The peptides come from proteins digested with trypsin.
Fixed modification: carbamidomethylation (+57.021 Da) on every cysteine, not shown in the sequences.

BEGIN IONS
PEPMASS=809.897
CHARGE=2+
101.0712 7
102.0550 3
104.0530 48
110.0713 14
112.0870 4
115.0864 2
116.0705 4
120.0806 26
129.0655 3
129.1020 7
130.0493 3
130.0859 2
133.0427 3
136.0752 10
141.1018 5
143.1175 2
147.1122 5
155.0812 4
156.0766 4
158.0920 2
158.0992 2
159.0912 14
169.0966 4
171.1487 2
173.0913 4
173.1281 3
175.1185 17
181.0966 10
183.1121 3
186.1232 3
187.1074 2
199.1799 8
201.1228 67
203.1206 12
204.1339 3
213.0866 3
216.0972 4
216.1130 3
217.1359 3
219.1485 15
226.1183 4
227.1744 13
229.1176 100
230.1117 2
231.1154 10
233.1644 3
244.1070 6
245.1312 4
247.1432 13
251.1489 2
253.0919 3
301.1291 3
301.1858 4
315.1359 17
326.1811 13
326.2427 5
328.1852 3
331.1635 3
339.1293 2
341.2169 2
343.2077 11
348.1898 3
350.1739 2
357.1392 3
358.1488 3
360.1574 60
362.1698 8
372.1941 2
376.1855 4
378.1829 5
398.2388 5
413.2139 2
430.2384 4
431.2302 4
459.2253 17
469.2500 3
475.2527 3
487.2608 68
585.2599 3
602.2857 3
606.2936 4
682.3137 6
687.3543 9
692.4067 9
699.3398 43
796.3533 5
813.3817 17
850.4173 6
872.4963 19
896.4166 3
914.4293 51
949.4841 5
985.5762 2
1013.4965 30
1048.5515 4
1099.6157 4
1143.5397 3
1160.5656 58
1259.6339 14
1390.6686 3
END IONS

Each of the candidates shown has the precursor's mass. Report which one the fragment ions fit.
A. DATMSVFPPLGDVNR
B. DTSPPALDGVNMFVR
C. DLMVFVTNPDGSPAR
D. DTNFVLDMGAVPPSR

Option: C; peptide: DLMVFVTNPDGSPAR. Matched ions (b and y): 1 for A, 1 for B, 17 for C and 1 for D.

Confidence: 99%
Labelled peaks:
  104.0530 immonium M
  112.0870 immonium R-17
  120.0806 immonium F
  141.1018 PA-28 internal
  158.0920 y1-17
  169.0966 PA internal
  175.1185 y1
  201.1228 a2
  203.1206 MV-28 internal
  213.0866 PD internal
  216.0972 TN internal
  217.1359 LM-28 internal
  219.1485 VF-28 internal
  229.1176 b2
  231.1154 MV internal
  245.1312 LM internal
  247.1432 VF internal
  326.1811 y3-17
  343.2077 y3
  348.1898 FVT internal
  350.1739 y7^2
  357.1392 PDGS internal
  360.1574 b3
  378.1829 MVF internal
  413.2139 y4-17
  430.2384 y4
  431.2302 a4
  459.2253 b4
  469.2500 y5-18
  487.2608 y5
  585.2599 y6-17
  602.2857 y6
  606.2936 b5
  682.3137 y7-17
  687.3543 b6-18
  699.3398 y7
  796.3533 y8-17
  813.3817 y8
  896.4166 y9-18
  914.4293 y9
  1013.4965 y10
  1143.5397 y11-17
  1160.5656 y11
  1259.6339 y12
  1390.6686 y13